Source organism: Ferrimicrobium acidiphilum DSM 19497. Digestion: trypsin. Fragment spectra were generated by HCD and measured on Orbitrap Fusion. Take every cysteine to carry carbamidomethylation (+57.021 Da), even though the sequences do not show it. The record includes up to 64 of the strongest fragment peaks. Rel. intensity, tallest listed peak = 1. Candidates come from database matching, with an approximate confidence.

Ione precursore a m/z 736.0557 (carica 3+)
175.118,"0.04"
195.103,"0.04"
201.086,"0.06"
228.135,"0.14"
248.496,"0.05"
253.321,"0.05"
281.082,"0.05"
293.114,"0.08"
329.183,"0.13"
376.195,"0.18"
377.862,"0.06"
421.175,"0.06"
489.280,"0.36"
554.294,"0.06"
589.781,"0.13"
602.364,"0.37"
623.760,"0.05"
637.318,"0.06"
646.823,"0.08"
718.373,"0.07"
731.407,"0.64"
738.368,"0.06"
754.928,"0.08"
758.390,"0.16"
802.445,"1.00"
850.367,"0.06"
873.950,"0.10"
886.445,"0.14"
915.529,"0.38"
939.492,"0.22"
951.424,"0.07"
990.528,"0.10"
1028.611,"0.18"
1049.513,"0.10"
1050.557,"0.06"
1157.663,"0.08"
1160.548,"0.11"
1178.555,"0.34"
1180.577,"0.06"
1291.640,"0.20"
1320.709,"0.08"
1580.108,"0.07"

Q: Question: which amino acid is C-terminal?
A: The residue is arginine (R).

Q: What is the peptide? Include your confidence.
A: VQTPQGFQYELLAEIINSR, probability 99%

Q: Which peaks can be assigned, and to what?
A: y1 at 175.118, internal-AE at 201.086, b2 at 228.135, internal-YE at 293.114, b3 at 329.183, y3 at 376.195, internal-QYE at 421.175, y4 at 489.280, b5 at 554.294, y5 at 602.364, y6 at 731.407, b7 at 758.390, y7 at 802.445, b8 at 886.445, y8 at 915.529, y16 2+ at 939.492, y9 at 1028.611, b9 at 1049.513, y10 at 1157.663, b10-H2O at 1160.548, b10 at 1178.555, b11 at 1291.640, y11 at 1320.709

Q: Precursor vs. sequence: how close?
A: The mass error is +1.0 ppm, as the calculated m/z is 736.0549.

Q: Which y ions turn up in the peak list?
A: y1, y3, y4, y5, y6, y7, y8, y9, y10, y11 and y16.

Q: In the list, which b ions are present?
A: b2, b3, b5, b7, b8, b9, b10 and b11.